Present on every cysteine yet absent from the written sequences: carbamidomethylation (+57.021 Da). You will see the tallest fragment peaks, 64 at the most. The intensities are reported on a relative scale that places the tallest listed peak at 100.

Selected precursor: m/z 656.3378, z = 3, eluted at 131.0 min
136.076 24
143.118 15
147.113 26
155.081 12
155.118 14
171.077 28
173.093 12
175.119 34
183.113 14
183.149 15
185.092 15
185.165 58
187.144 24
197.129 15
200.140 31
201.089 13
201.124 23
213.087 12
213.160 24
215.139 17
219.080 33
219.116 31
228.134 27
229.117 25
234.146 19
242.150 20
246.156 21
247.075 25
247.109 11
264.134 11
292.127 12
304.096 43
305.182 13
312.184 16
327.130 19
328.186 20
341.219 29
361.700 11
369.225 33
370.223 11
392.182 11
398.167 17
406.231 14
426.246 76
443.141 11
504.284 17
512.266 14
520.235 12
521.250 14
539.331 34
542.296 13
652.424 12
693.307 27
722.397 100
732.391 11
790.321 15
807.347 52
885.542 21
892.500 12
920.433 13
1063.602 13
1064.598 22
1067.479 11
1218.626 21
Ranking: {"VIQYIDLTTLNGDDTASK": "99%"}
PTMs: none; Calculated monoisotopic mass: 1965.9895 Da; Error: +1.1 ppm; Matched intensity: 26%; Backbone bonds with an ion: 12 of 17; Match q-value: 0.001; Measured neutral mass: 1965.992 Da; Residues whose order the peaks leave open: V1-I2, I5-D6, L7-T9, G12-D13
Explained peaks: [(147.113, "y1 +K"), (234.146, "y2 +S"), (305.182, "y3 +A"), (406.231, "y4 +T"), (521.250, "y5 +D"), (693.307, "y7 +GD"), (807.347, "y8 +N"), (920.433, "y9 +L"), (213.160, "b2 +VI"), (341.219, "b3 +Q"), (504.284, "b4 +Y"), (732.391, "b6 +ID"), (790.321, "y8-NH3"), (185.165, "a2"), (392.182, "YID internal"), (136.076, "Y immonium")]

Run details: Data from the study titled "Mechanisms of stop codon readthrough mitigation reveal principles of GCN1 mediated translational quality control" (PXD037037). Species in the dataset: Caenorhabditis elegans and Homo sapiens. Proteins were digested with trypsin. For these measurements the instrument was Q Exactive HF and fragmentation was done by HCD.